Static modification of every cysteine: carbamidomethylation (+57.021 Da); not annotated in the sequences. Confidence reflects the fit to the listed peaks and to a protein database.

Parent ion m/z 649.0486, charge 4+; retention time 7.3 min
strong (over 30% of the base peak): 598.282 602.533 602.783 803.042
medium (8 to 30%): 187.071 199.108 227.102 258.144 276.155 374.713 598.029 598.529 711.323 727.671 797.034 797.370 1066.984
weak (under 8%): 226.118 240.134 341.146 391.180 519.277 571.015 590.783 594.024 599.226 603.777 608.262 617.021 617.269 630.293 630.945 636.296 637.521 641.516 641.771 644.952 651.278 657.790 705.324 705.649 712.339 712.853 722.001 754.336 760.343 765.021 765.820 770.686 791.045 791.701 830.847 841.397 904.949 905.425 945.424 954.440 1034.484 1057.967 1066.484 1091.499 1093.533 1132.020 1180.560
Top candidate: GEPENEEKEENKSSEETKKDEK [fairly confident, 90%]
Modifications: none
Monoisotopic mass: 2592.1675 Da
Precursor mass error: -0.8 ppm
Matched intensity: 56%
Backbone bonds with an ion: 10 of 21
From protein: Heterochromatin protein 1-binding protein 3 (HP1BP3, Q5SSJ5)
Precursor neutral mass: 2592.165 Da
Annotated peaks:
y20++++: 602.533
y20++++ isotope: 602.783
y20+++: 803.042
y2: 276.155
y2-H2O: 258.144
b2: 187.071
y18+++: 727.671
y6++: 374.713
y19+++: 770.686
y3: 391.180
y10: 1180.560
y10++: 590.783
y4: 519.277
internal PEN: 341.146
y9: 1093.533
y15++: 904.949
internal PENEE: 599.226

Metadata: Organism of origin: Homo sapiens. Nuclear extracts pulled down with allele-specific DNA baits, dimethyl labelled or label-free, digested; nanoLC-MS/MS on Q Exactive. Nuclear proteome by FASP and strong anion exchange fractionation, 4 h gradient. Recorded for this sample: strain: LoVo. enzyme=trypsin. Fragmentation: HCD.